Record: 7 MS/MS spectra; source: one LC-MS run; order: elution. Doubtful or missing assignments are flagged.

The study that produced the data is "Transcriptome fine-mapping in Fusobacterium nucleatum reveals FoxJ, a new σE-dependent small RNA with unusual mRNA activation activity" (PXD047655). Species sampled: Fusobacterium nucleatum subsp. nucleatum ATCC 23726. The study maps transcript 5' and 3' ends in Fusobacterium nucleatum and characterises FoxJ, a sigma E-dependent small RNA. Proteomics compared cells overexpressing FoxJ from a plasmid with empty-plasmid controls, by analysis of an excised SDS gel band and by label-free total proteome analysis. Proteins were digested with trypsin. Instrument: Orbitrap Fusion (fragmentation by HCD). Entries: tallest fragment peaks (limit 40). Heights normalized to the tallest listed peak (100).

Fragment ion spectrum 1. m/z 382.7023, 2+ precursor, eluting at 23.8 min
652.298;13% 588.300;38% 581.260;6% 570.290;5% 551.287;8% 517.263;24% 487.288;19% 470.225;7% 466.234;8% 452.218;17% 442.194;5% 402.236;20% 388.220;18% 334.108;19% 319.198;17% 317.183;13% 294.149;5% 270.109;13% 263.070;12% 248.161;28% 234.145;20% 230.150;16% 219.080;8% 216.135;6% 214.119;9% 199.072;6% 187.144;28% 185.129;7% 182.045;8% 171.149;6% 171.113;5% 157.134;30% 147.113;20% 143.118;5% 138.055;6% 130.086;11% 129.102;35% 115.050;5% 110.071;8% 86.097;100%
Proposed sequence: GGVVAM(+15.99)SK 90%
Theoretical neutral mass: 763.3898 Da
Precursor error: +0.3 ppm
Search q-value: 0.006
From protein: 3-oxoacyl-[acyl-carrier-protein] reductase (fabG, D5RE93)
Protein's organism: Fusobacterium nucleatum
Fragment ions:
mz,ion
129.102,y1-H2O
234.145,y2
147.113,y1
487.288,y5-CH4SO
388.220,y4-CH4SO
452.218,y4
317.183,y3-CH4SO
130.086,y1-NH3
214.119,b3
551.287,y5
216.135,y2-H2O
115.050,b2
Looks chimeric with: LADM(+15.99)ATK (2+, m/z 383.19): b2 185.129, y2 248.161, y3 319.198, y4 466.234, y5 581.260, y6 652.298

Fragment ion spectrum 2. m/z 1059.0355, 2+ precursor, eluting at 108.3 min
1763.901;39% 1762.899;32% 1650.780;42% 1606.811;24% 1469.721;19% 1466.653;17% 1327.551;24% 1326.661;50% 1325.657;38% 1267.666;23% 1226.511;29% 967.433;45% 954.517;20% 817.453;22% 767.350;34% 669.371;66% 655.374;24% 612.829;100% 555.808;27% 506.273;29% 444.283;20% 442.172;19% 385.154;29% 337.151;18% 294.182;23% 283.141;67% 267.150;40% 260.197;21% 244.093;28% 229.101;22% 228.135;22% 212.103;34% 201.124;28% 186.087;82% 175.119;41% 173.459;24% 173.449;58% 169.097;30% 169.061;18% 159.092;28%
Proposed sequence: none found

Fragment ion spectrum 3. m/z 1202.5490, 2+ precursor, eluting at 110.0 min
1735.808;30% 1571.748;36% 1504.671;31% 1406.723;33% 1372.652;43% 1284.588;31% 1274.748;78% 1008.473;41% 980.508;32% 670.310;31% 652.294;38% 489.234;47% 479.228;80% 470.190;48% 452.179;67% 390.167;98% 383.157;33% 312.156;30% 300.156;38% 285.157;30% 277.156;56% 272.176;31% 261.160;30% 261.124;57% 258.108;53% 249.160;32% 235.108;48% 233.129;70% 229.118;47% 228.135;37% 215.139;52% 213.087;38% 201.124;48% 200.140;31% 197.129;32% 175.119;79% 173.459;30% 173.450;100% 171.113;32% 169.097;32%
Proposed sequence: none found

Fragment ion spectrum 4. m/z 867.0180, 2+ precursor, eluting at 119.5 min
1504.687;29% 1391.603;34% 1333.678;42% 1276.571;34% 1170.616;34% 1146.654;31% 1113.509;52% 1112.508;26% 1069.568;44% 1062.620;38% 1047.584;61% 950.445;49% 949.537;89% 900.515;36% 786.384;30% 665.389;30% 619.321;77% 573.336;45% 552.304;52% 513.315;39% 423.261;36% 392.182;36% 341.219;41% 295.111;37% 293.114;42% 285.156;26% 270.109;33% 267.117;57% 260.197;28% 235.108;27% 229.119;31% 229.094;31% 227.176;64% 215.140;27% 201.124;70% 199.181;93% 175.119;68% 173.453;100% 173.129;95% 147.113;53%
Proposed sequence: not identified
Some peaks fit a peptide that may have been co-isolated: SLNNNEIGNIIEYLK (2+, m/z 867.45): y1 147.113, b2 201.124, y2 260.197, y3 423.261, y4 552.304, y5 665.389, y8 949.537, y9 1062.620

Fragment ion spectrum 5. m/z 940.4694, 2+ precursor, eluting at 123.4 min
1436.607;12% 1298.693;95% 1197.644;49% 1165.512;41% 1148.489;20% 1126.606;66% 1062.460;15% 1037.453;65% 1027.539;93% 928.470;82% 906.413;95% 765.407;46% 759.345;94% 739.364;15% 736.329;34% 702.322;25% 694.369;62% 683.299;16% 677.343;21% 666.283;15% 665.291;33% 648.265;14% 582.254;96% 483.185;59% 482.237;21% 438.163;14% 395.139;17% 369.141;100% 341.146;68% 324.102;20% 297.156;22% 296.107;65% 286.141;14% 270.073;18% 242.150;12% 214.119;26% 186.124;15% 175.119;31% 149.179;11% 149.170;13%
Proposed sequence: no peptide assigned

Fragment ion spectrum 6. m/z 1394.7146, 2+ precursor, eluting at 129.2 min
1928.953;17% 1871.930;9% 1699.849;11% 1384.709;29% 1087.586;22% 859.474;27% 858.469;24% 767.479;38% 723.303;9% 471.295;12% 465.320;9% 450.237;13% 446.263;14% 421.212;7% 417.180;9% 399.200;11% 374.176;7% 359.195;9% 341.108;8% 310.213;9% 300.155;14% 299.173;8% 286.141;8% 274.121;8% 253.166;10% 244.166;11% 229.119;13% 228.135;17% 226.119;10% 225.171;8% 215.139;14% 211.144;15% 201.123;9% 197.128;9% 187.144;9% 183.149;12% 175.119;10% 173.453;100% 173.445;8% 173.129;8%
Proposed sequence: unassigned

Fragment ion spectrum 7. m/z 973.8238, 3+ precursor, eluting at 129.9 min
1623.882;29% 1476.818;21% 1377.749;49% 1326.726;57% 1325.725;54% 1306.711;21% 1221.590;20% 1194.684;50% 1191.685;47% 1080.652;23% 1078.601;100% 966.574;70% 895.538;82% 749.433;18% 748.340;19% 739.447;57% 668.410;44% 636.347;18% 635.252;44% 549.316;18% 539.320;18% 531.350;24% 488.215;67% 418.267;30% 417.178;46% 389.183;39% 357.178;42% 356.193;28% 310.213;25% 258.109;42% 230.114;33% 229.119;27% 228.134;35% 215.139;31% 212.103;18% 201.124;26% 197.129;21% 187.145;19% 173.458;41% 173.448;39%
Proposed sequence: QTGFAM(+15.99)LATNSVQEVMDLAGVAHLSALK isolated at M+1 50%; else (-17.03)-QTGFAMFATNSVQEVMDLAGVAHLSALK 40%
Fragment ions, assuming the first:
mz,ion
895.538,y9
966.574,y10
488.215,b5-NH3
1326.726,y13 isotope
739.447,y7
1325.725,y13
1194.684,y12
417.178,b4-NH3
668.410,y6
635.252,b6-NH3
357.178,internal-VQE
258.109,internal-QE
228.134,internal-VQ
230.114,b2
418.267,y4
229.119,internal-EV
201.124,y4-NH3 2+
531.350,y5
748.340,b7-NH3
212.103,b2-H2O